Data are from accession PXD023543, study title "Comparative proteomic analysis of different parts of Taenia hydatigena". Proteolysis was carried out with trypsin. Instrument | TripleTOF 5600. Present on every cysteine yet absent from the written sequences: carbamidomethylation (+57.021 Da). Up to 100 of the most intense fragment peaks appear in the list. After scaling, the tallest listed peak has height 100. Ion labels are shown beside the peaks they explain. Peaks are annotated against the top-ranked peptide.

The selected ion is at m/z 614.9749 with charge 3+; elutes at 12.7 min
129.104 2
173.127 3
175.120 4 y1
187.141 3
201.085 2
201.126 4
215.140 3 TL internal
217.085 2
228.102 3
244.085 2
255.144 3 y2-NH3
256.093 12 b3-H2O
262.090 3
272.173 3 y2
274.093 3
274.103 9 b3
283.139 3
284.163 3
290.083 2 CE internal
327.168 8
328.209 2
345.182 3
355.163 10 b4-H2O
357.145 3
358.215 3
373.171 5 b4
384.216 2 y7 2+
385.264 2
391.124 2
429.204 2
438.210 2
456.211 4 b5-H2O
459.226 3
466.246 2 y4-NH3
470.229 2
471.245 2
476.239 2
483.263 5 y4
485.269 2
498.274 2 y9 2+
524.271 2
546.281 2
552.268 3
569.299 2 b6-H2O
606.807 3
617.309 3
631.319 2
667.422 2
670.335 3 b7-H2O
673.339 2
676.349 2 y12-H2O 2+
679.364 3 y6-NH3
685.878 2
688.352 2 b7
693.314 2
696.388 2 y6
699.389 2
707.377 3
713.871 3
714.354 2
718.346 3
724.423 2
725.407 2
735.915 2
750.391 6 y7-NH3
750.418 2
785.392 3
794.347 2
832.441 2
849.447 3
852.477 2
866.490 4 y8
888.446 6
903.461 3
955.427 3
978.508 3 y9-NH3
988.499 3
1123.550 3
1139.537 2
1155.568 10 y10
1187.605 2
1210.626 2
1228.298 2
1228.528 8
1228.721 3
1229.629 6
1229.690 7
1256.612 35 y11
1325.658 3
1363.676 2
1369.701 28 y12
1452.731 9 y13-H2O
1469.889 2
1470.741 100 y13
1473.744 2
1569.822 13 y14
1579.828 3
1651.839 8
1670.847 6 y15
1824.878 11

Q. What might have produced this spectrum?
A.
* GDTVTLTCEVAGRPNPR 99%

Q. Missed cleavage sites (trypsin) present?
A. No missed sites.

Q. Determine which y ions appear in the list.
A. y1, y2, y4, y6, y7, y8, y9, y10, y11, y12, y13, y14 and y15.

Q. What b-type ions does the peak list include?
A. b3, b4 and b7.